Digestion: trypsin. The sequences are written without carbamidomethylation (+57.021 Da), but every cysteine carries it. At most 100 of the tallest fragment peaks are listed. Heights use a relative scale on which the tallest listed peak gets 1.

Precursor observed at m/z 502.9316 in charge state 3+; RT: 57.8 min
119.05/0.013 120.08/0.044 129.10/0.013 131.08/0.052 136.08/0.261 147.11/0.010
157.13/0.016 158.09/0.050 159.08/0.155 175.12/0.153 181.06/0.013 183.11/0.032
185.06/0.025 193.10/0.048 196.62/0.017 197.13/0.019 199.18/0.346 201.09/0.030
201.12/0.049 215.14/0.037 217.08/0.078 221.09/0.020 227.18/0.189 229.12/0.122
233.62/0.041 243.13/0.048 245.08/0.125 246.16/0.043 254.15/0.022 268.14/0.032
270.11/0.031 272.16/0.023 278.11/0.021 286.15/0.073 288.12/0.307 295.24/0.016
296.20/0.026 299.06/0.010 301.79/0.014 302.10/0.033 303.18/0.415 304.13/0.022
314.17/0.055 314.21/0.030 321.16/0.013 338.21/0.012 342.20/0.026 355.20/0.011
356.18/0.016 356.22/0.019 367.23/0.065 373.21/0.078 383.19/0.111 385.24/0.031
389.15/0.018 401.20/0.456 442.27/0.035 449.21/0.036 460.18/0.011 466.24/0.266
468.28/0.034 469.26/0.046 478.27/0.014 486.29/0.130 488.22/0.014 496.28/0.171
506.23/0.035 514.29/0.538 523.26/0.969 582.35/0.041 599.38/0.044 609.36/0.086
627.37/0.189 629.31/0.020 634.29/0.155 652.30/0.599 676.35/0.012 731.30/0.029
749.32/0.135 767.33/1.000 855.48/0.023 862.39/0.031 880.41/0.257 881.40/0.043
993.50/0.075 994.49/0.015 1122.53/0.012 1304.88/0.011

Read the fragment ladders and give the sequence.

Precursor m/z 502.9316 at 3+ works out to 1505.773 Da neutral mass.

From the C-terminus, the y series, with water plus one proton (19.018) as its origin:
y1 175.12: +156.10 = R
y2 246.16: +71.04 = A
y3 303.18: +57.02 = G
y4 466.24: +163.06 = Y
y5 523.26: +57.02 = G
y6 652.30: +129.04 = E
y7 767.33: +115.03 = D
y8 880.41: +113.08 = L/I
y9 993.50: +113.09 = L/I
y10 1122.53: +129.03 = E
The last y ion falls 384.25 short of MH+, which corresponds to a stretch of undetermined residues

Start at 1.007 (a proton) and follow the b series from the N-terminus:
b2 227.18: +226.17 = possibly L/I + L/I
b3 314.21: +87.03 = S
b4 385.24: +71.03 = A
b5 514.29: +129.05 = E
b6 627.37: +113.08 = L/I
b8 855.48: +228.11 = a gap that fits D + L/I, or E + V, or M + P (order open)

These steps get as far as (226.17 Da)SAELLDEGYGAR, leaving the gaps open. Mass does not tell L from I, so L stands for either.

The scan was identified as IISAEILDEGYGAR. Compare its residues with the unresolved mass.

226.17 Da is II, whose residues add up to 226.168.
Peptide mass: 1505.773 Da (calculated).

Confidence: high, 99%
Explained peaks: 131.08 internal SA-CO | 136.08 imm(Y) | 158.09 y1-NH3 | 159.08 internal SA | 175.12 y1 | 183.11 internal IS-H2O | 193.10 internal GY-CO | 199.18 a2 | 201.09 internal AE | 201.12 internal IS | 215.14 internal EI-CO | 217.08 internal DE-CO | 221.09 internal GY | 227.18 b2 | 229.12 internal LD | 233.62 y4++ | 243.13 internal EI | 245.08 internal DE | 246.16 y2 | 254.15 internal ISA-H2O | 270.11 internal SAE-H2O | 272.16 internal ISA | 278.11 internal GYG | 286.15 y3-NH3 | 288.12 internal SAE | 296.20 b3-H2O | 302.10 internal DEG | 303.18 y3 | 314.17 internal AEI | 314.21 b3 | 342.20 internal ILD | 367.23 b4-H2O | 385.24 b4 | 401.20 internal ISAE | 449.21 y4-NH3 | 466.24 y4 | 486.29 a5 | 496.28 b5-H2O | 506.23 y5-NH3 | 514.29 b5 | 523.26 y5 | 599.38 a6 | 609.36 b6-H2O | 627.37 b6 | 634.29 y6-H2O | 652.30 y6 | 749.32 y7-H2O | 767.33 y7 | 855.48 b8 | 880.41 y8 | 993.50 y9 | 1122.53 y10